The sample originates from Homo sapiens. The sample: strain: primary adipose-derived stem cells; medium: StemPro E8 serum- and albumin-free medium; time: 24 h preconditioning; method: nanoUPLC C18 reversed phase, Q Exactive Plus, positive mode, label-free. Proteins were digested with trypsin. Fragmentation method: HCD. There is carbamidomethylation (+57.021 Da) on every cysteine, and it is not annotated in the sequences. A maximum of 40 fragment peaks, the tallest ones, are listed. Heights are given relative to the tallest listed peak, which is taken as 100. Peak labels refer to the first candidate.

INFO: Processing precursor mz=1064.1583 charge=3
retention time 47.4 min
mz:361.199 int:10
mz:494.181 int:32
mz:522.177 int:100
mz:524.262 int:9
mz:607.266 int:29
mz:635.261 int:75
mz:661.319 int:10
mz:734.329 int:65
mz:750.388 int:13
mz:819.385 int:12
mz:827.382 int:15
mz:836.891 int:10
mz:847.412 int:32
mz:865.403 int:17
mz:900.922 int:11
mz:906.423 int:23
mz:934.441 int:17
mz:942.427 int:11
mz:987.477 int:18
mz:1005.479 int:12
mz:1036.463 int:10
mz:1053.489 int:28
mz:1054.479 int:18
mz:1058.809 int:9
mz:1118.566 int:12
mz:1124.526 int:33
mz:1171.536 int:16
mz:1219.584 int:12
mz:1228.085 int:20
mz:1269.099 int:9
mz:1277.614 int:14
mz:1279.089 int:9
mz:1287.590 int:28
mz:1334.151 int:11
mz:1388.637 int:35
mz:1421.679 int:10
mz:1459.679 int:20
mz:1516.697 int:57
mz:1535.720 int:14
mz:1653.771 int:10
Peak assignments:
mz,ion
361.199,y(2) +WR
524.262,y(3) +Y
661.319,y(4) +H
819.385,y(6) +GT
906.423,y(7) +S
1053.489,y(8) +F
1124.526,y(9) +A
1287.590,y(10) +Y
1388.637,y(11) +T
1459.679,y(12) +A
1516.697,y(13) +G
1653.771,y(14) +H
827.382,y(14)(2+)
1171.536,y(21)(2+)
1228.085,y(22)(2+) +L
1277.614,y(23)(2+) +V
1334.151,y(24)(2+) +L
1036.463,y(8)-NH3
1269.099,y(23)-NH3(2+)
Candidates:
- [Acetyl]-CSPHLVLSALTSDNHGATYAFSGTHYWR | very likely
Formula: C142H204N40O43S; Theoretical neutral mass: 3189.4727 Da; Error: -6.1 ppm; Backbone bonds with an ion: 16 of 27; Protein: Hemopexin (HPX, P02790); Protein positions: 257-284; Measured neutral mass: 3189.453 Da